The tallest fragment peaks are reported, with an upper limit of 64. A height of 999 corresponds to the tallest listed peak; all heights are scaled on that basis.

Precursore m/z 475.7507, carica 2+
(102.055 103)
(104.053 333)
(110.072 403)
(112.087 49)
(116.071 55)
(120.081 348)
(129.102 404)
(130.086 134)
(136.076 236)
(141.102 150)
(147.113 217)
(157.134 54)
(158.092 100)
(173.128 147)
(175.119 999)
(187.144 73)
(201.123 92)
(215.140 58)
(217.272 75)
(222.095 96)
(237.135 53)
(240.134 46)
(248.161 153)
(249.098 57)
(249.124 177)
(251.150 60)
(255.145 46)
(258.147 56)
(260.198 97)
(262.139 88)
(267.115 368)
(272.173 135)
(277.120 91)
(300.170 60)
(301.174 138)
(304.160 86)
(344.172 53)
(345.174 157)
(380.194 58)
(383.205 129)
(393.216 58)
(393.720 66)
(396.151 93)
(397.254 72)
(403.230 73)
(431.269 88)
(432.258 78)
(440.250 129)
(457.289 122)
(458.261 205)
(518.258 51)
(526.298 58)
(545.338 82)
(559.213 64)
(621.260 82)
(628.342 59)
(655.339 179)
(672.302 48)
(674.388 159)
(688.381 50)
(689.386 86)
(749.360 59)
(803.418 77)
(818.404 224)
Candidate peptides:
1. FEEIKER (very high, 99%)
Modifications: none
Chemical formula: C42H67N11O14
Precursor error: -0.1 ppm
Backbone bonds with an ion: 6 of 6
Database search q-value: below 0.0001
Measured neutral mass: 949.487 Da
Matched peaks: immonium E 102.06 | immonium R-NH3 112.09 | immonium F 120.08 | y1-NH3 158.09 | y1 175.12 | a2 249.12 | b2 277.12 | y2 304.16 | y6-H2O++ 393.22 | y3 432.26 | y4 545.34 | y5 674.39 | y6 803.42

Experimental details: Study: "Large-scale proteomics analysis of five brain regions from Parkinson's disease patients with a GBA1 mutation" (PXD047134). The sample is from Homo sapiens. Sample conditions: material: brain tissue; clinical group: idiopathic Parkinson's disease. Protein cleavage by trypsin. Instrument used: Q Exactive HF. Fragmentation used: HCD.